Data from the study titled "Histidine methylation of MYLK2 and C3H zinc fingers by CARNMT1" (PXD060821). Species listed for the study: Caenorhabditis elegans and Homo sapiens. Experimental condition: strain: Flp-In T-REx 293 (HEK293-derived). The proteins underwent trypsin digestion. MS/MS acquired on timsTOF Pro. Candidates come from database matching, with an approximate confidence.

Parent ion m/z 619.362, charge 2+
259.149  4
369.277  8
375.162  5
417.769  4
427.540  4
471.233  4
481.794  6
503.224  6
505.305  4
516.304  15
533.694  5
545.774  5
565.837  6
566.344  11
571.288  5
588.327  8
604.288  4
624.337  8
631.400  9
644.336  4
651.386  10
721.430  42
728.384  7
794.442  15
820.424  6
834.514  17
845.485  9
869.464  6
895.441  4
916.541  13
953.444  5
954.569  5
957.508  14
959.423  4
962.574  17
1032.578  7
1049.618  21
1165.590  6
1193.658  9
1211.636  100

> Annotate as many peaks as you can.
y6 588.33
y9 869.46
b7 721.43
b8 834.51
b8++ 417.77
b9 962.57
b9++ 481.79
b10 1049.62
b10-NH3 1032.58
b10-H2O++ 516.30
b11-H2O++ 565.84

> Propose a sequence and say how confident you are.
  RVLPPSALQSVA, very strong

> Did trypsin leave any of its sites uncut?
missed=1; after R1.